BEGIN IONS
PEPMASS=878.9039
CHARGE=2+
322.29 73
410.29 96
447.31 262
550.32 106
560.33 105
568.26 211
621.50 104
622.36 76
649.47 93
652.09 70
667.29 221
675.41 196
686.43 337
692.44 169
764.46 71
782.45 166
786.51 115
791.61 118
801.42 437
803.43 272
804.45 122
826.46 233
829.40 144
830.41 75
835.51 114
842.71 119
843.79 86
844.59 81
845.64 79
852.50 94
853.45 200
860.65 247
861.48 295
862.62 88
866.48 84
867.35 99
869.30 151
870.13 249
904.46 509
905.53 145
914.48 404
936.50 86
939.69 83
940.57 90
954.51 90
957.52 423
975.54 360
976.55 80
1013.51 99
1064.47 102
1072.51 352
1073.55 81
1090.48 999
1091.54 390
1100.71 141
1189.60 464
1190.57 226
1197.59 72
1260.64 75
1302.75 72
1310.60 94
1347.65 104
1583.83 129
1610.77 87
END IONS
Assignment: FFDSAVDATQDIGDGAK, probability 0.99
Modified residues: none | Elemental formula: C76H113N19O29 | Theoretical neutral mass: 1755.7952 Da | Precursor mass error: -1.1 ppm | Intensity explained: 54% | Order not fixed by the main ion series: F1-D3, G13-A16
Interpreted peaks: {"b3": 410.29, "y5": 447.31, "b5-H2O": 550.32, "y6": 560.33, "b5": 568.26, "b6-H2O": 649.47, "b6": 667.29, "y7": 675.41, "b7-H2O": 764.46, "b7": 782.45, "y8": 803.43, "y8 iso1": 804.45, "b8": 853.45, "precursor-H2O²⁺": 870.13, "y9": 904.46, "y9 iso1": 905.53, "b9-H2O": 936.50, "b9": 954.51, "y10": 975.54, "y10 iso1": 976.55, "b10-H2O": 1064.47, "y11": 1090.48, "y11 iso1": 1091.54, "y12": 1189.60, "y12 iso1": 1190.57, "b11": 1197.59, "y13": 1260.64, "b12": 1310.60, "y14": 1347.65, "b16": 1610.77}

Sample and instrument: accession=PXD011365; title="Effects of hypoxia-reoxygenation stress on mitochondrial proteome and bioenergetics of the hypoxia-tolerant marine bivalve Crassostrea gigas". Derived from Magallana gigas. Recorded for this sample: material: gill mitochondria; extract: phosphoprotein-enriched mitochondrial proteins. Enzymatic digestion was performed using trypsin. The fragment scans are low resolution (about ±0.5 m/z).